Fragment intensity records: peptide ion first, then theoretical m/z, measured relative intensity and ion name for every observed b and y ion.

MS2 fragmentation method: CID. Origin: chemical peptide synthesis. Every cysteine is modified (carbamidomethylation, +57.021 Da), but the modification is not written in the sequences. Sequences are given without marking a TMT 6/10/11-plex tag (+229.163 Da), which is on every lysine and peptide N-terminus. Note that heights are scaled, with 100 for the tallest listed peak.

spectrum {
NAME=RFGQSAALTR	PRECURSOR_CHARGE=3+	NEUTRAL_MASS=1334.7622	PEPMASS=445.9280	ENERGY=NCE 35
#m/z (Th)	relative abundance	annotation
175.119	22	y1
193.639	6	b1++
230.648	3	y4++
266.166	1	y5++
267.173	2	b2++
276.167	9	y2
359.714	5	b4++
386.271	19	b1
389.251	35	y3
402.222	1	y8++
460.288	63	y4
474.267	100	b7++
530.809	50	b8++
531.325	94	y5
533.340	2	b2
581.333	32	b9++
590.361	73	b3
618.357	33	y6
718.420	1	b4
746.416	2	y7
803.437	3	y8
805.452	1	b5
876.489	2	b6
947.526	8	b7
950.505	3	y9
1060.610	2	b8
}

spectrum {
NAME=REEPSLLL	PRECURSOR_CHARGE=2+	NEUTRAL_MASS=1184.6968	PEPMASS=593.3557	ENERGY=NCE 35
#m/z (Th)	relative abundance	annotation
245.186	3	y2
371.208	2	b4++
386.271	4	b1
414.724	13	b5++
471.266	50	b6++
515.314	7	b2
527.808	100	b7++
542.355	9	y5
644.357	17	b3
671.397	1	y6
828.441	4	b5
941.525	18	b6
1054.609	3	b7
}

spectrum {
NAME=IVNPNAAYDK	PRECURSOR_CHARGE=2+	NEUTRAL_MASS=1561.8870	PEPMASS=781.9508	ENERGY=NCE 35
#m/z (Th)	relative abundance	annotation
343.254	44	b1
376.276	84	y1
442.323	42	b2
491.303	14	y2
504.272	3	y7++
556.366	76	b3
653.418	7	b4
654.366	22	y3
725.403	22	y4
767.461	9	b5
796.440	22	y5
838.498	15	b6
909.536	17	b7
910.483	16	y6
1007.536	100	y7
1072.599	10	b8
1121.579	54	y8
1187.626	77	b9
1220.647	54	y9
}

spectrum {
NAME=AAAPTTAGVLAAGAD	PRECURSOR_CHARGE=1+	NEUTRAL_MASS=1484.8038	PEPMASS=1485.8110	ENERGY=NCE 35
#m/z (Th)	relative abundance	annotation
443.282	16	b3
540.334	1	b4
641.382	10	b5
742.430	19	b6
813.467	33	b7
870.488	46	b8
969.557	99	b9
1043.537	10	y12
1082.641	92	b10
1114.574	3	y13
1153.678	100	b11
1224.715	81	b12
1281.736	40	b13
1352.774	52	b14
}